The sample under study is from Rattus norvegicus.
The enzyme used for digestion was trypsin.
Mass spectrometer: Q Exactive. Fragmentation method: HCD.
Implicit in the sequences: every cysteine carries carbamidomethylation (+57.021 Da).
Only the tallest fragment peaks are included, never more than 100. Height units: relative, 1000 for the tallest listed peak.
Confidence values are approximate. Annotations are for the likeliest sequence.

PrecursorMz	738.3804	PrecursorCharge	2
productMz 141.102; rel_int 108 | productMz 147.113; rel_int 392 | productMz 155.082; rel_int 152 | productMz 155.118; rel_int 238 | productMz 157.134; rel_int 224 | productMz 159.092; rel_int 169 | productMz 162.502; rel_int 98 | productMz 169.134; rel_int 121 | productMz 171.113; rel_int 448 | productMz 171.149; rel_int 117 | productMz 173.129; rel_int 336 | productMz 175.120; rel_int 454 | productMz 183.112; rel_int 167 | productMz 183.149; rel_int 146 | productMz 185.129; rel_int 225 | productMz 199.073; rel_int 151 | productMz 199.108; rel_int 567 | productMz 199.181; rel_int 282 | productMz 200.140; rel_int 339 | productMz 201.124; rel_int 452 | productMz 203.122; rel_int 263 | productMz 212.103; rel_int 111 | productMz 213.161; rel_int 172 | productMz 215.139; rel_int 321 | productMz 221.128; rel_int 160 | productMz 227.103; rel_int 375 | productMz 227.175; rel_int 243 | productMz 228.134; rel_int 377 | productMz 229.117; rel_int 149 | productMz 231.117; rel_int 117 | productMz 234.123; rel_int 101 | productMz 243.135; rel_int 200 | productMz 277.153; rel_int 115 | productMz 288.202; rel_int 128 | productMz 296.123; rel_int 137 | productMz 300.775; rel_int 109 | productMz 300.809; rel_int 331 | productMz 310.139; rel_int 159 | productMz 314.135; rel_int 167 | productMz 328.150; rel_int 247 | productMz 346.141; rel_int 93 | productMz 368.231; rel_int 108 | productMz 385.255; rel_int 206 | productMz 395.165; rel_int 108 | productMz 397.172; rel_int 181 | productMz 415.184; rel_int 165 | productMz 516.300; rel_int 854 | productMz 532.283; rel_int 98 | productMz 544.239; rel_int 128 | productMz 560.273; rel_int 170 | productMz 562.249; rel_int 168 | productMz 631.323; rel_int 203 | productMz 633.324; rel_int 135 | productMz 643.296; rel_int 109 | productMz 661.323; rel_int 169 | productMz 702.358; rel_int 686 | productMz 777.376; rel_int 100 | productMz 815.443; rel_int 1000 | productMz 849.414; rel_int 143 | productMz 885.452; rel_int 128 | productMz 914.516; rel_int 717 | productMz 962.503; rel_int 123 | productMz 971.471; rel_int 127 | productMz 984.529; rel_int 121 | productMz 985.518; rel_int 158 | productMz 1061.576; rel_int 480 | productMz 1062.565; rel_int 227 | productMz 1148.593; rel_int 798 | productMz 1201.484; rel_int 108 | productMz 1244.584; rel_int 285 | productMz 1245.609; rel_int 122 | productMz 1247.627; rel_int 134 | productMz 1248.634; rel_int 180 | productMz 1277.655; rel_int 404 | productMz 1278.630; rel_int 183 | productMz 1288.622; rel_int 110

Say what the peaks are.
y7 815.443, y4 516.300, y10 1148.593, y8 914.516, y6 702.358, b2 199.108, y9 1061.576, y1 175.120, a2 171.113, y11 1277.655, internal-PE 227.103, b3 328.150, internal-LA 185.129, internal-LA-28 157.134, y3 385.255, y5 631.323, b4-18 397.172, internal-VL 213.161, internal-PESFV 560.273, b6 661.323, b5 562.249, internal-PES 314.135, b4 415.184, b3-18 310.139, internal-PES-18 296.123, a6 633.324, y2 288.202, b5-18 544.239, y3-17 368.231

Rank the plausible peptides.
TPESFVLADMPIR
Assignment confidence: 0.99